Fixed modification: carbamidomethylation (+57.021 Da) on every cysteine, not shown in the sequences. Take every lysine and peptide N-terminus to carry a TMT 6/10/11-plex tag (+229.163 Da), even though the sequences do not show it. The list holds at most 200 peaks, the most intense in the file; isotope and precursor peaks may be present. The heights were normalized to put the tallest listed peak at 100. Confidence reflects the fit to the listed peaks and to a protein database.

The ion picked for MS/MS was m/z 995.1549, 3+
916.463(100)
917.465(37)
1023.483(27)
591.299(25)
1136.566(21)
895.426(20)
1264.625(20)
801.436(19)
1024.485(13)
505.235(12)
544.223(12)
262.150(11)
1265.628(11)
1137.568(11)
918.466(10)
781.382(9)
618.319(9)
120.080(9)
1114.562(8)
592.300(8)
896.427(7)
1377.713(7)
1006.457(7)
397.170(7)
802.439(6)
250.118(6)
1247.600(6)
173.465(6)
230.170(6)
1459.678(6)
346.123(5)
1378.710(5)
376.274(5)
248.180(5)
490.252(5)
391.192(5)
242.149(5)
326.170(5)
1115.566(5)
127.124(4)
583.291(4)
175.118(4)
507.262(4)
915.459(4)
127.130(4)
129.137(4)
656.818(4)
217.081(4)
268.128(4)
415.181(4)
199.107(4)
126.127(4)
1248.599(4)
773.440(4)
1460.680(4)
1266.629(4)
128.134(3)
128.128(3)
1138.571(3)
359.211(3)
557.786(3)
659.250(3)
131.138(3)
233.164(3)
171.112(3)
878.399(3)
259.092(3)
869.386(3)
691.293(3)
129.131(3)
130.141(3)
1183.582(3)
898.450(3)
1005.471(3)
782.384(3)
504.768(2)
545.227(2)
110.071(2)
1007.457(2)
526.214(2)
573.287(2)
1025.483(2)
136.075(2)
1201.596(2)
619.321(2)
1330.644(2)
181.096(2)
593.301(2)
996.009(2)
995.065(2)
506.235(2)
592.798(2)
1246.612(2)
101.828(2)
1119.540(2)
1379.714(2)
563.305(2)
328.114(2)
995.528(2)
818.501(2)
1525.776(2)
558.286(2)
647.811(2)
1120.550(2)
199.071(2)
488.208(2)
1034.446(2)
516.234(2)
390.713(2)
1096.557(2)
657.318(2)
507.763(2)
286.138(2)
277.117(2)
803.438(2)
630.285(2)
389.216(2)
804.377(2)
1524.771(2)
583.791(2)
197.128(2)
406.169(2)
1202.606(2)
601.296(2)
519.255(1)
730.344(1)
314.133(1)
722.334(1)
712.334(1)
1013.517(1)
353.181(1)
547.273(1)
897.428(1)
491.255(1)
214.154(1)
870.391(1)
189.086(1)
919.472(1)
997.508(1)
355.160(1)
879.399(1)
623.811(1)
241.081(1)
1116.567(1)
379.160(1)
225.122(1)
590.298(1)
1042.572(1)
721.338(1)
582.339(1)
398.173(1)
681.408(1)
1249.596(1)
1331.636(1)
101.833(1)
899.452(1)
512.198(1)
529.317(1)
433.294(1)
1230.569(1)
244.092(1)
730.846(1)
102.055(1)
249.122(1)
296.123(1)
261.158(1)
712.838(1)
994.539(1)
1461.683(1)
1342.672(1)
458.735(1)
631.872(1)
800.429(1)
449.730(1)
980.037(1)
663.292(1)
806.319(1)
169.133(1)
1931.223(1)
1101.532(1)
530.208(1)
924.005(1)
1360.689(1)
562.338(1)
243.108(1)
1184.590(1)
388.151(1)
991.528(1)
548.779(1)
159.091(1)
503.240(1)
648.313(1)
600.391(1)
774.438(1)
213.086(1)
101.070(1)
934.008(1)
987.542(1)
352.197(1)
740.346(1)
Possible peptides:
* EMTPLDPTSEEFIQLQNYLNESR [99%]
Formula: C127[13C]4H204N31[15N]O45S
Calculated monoisotopic mass: 2982.4484 Da
Precursor error: -1.8 ppm
Bond coverage: 21 of 22
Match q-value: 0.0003
Protein match: Poly [ADP-ribose] polymerase (CTHT_0050720, G0SD40)
Protein positions: 505-527
Neutral mass: 2982.443 Da
Residues whose order the peaks leave open: P4-L5
Peak identities: 101.070 Q immonium, 102.055 E immonium, 120.080 F immonium, 126.127 tag reporter, 127.124 tag reporter, 127.130 tag reporter, 128.128 tag reporter, 128.134 tag reporter, 129.131 tag reporter, 129.137 tag reporter, 130.141 tag reporter, 131.138 tag reporter, 136.075 Y immonium, 171.112 int TP-CO, 175.118 y_1, 181.096 int TP-H2O, 189.086 int TS, 199.071 int SE-H2O, 199.107 int TP, 213.086 int DP, 214.154 int IQ-CO, 217.081 int SE, 230.170 whole tag, 233.164 int FI-CO, 241.081 int EE-H2O, 242.149 int IQ, 243.108 int QN, 244.092 int NE, 249.122 int EF-CO, 259.092 int EE, 261.158 int FI, 262.150 y_2, 268.128 int PTS-H2O, 277.117 int EF, 286.138 int PTS, 296.123 int DPT-H2O, 314.133 int DPT, 326.170 int PLD, 328.114 int SEE-H2O, 346.123 int SEE, 359.211 b_1, 389.216 int FIQ, 391.192 y_3, 406.169 int QNY, 415.181 int PTSE, 488.208 y_4-NH3, 490.252 b_2, 491.255 b_2 13C, 503.240 y_8-H2O++, 505.235 y_4, 506.235 y_4 13C, 519.255 int LQNY, 544.223 int PTSEE, 545.227 int PTSEE 13C, 563.305 a_3, 573.287 b_3-H2O, 591.299 b_3, 592.300 b_3 13C, 593.301 b_3 13C2, 601.296 y_5-NH3, 618.319 y_5, 619.321 y_5 13C, 623.811 y_10-H2O++, 691.293 int PTSEEF, 773.440 a_5, 774.438 a_5 13C, 781.382 y_6, 782.384 y_6 13C, 801.436 b_5, 802.439 b_5 13C, 803.438 b_5 13C2, 878.399 y_7-NH3, 879.399 y_7-NH3 13C, 895.426 y_7, 896.427 y_7 13C, 897.428 y_7 13C2, 898.450 b_6-H2O, 899.452 b_6-H2O 13C, 916.463 b_6, 917.465 b_6 13C, 918.466 b_6 13C2, 919.472 b_6 13C3, 1005.471 y_8-H2O, 1006.457 y_8-NH3, 1007.457 y_8-NH3 13C, 1013.517 b_7, 1023.483 y_8, 1024.485 y_8 13C, 1025.483 y_8 13C2, 1096.557 b_8-H2O, 1114.562 b_8, 1115.566 b_8 13C, 1116.567 b_8 13C2, 1119.540 y_9-NH3, 1120.550 y_9-NH3 13C, 1136.566 y_9, 1137.568 y_9 13C, 1138.571 y_9 13C2, 1183.582 b_9-H2O, 1184.590 b_9-H2O 13C, 1201.596 b_9, 1202.606 b_9 13C, 1246.612 y_10-H2O, 1247.600 y_21++, 1264.625 y_10, 1265.628 y_10 13C, 1266.629 y_10 13C2, 1330.644 b_10, 1331.636 b_10 13C, 1360.689 y_11-NH3, 1377.713 y_11, 1378.710 y_11 13C, 1379.714 y_11 13C2, 1459.678 b_11, 1460.680 b_11 13C, 1461.683 b_11 13C2, 1524.771 y_12, 1525.776 y_12 13C

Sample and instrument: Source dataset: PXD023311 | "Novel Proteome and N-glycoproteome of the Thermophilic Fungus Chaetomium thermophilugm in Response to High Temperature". Organism: Thermochaetoides thermophila. Recorded for this sample: strain: CGMCC 3.17990; material: mycelium; medium: CCM medium; time: 3 days growth; temperature: 30, 50 and 55 °C mixed in one TMT set; fraction: 12. Digestion enzyme: trypsin. Peptides were fragmented with HCD and the spectra were recorded on Q Exactive Plus.